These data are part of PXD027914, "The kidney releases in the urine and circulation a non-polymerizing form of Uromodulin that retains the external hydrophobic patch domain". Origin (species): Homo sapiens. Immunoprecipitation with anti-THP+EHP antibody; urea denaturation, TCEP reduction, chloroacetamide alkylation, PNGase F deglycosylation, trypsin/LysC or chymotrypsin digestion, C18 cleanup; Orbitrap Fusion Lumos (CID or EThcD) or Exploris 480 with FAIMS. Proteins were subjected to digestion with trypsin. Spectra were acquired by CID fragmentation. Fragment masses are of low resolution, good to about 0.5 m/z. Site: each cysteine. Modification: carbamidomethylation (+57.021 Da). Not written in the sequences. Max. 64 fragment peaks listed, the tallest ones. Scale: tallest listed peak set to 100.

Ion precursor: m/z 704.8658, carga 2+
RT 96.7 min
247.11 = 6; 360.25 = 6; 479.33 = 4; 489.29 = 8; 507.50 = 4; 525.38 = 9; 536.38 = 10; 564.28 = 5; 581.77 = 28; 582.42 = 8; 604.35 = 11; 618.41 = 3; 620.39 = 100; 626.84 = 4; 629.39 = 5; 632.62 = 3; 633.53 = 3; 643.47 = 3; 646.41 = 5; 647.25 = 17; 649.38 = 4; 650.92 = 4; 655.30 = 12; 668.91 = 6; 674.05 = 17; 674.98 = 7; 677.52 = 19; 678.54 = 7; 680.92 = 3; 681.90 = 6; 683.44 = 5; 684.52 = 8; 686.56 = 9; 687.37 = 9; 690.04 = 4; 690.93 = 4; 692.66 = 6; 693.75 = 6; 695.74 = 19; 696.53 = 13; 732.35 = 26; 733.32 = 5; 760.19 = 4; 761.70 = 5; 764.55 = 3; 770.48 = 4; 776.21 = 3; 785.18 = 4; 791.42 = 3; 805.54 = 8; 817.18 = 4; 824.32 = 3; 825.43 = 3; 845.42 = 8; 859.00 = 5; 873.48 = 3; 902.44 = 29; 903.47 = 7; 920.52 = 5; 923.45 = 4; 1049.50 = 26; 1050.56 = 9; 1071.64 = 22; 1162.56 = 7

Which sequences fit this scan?
FVIFGIQDGEQR
Conf.: 0.99

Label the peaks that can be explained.
902.44 y8; 581.77 y10^2; 1049.50 y9; 732.35 y6; 677.52 b6; 695.74 prec-H2O^2; 604.35 y5; 536.38 a5; 525.38 y9^2; 1050.56 y9 13C; 845.42 y7; 805.54 b7; 1162.56 y10; 678.54 b6 13C; 247.11 b2; 360.25 b3; 733.32 y6 13C; 920.52 b8; 564.28 b5; 479.33 a4

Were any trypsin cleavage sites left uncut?
Missed sites: 0.

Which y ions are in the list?
y5, y6, y7, y8, y9 and y10.

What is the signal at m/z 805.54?
Ion b7 is the peak at m/z 805.54: the first 7 residues (FVIFGIQ), charge 1+.